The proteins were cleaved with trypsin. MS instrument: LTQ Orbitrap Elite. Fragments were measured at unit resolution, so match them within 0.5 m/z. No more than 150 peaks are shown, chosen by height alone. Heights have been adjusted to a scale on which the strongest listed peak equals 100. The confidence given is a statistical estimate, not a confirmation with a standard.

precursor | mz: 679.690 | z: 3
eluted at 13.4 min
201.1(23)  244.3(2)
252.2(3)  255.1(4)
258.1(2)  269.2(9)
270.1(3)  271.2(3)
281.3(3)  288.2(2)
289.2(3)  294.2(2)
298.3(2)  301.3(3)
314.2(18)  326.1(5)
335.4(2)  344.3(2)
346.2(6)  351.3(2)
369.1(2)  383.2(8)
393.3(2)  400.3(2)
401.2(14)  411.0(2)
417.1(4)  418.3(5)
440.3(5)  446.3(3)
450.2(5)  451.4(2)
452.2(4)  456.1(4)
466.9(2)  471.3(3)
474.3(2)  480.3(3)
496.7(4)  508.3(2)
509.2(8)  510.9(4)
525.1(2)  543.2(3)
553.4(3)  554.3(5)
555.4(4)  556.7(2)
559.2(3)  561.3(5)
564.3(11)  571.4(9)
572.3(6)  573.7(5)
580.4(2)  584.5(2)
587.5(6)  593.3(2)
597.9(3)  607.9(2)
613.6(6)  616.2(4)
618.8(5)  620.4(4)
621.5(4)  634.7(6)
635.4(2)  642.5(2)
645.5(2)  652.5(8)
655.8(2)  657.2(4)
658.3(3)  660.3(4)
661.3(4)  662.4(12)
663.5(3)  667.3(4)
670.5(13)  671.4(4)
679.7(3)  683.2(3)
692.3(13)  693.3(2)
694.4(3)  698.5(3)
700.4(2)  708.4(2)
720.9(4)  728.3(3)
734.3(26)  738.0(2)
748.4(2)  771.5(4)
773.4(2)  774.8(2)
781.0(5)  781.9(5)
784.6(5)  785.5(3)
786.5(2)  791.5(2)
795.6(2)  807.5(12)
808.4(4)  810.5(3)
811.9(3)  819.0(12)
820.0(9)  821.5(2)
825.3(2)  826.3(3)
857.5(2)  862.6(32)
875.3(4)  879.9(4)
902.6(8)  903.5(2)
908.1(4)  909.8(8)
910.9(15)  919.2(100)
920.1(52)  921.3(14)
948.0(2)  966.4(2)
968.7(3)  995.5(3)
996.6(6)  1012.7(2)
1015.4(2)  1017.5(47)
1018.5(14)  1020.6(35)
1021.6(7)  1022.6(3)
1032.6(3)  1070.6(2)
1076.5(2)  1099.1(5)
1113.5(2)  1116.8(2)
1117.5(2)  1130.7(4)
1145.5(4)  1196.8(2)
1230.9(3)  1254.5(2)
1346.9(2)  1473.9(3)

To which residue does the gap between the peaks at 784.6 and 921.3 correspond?
Observed difference: 136.7. Matching residue: histidine (H). Residue mass: 137.1.

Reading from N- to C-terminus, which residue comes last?
Arginine (R).

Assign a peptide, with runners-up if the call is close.
TVISGLVNHVPLDQM[Oxidation]QNR - 0.99

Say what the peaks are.
- 919.2: y16++
- 1017.5: y8
- 1020.6: b10
- 862.6: y15++
- 734.3: y12++
- 201.1: b2
- 314.2: b3
- 921.3: b9
- 401.2: b4
- 1018.5: y8 M+1
- 692.3: y5
- 670.5: b7
- 819.0: y14++
- 807.5: y6
- 564.3: y4
- 571.4: b6
- 383.2: b4-H2O
- 509.2: y8++
- 652.5: b7-H2O
- 1021.6: b10 M+1
- 784.6: b8
- 440.3: b5-H2O
- 671.4: b7 M+1
- 417.1: y3
- 808.4: y6 M+1
- 785.5: b8 M+1
- 289.2: y2
- 1473.9: b14
- 553.4: b6-H2O
- 693.3: y5 M+1